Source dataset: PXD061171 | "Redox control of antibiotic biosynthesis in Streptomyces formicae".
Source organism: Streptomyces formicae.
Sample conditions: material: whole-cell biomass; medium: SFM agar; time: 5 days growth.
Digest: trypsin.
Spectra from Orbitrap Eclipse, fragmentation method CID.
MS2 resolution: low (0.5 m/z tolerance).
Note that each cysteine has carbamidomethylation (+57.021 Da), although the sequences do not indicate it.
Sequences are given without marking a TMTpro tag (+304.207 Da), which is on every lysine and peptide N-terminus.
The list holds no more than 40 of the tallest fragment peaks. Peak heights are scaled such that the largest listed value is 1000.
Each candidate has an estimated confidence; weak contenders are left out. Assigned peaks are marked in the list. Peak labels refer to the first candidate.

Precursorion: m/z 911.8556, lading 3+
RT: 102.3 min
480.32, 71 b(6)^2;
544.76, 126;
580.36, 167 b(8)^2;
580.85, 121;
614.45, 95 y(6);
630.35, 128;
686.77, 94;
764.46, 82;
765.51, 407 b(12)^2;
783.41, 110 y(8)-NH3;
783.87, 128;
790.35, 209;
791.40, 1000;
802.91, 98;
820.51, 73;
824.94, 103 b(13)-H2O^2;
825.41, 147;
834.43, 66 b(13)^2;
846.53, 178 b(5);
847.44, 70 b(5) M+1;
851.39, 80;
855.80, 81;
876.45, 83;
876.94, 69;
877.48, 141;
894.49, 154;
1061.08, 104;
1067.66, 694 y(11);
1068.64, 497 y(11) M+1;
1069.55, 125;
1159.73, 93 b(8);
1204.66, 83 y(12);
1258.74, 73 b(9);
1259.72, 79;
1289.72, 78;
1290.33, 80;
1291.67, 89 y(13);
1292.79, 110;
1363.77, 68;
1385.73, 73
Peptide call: IELGEIEAVLASHPAVADAAVVVR
Conf.: fairly confident
Mods: only the fixed ones | Formula: C116[13C]7H206N30[15N]2O37 | Precursor mass error: +1.9 ppm | Bond coverage: 8 of 23 | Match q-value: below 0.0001 | Protein match: Siderophore biosynthesis non-ribosomal peptide synthetase modules (KY5_3423, A0A291Q9R1) | Position in protein: 1971-1994 | Precursor neutral mass: 2732.545 Da | Stretches of unproven order: I1-E5, E7-A8, L10-A11, P14-D18, A19-R24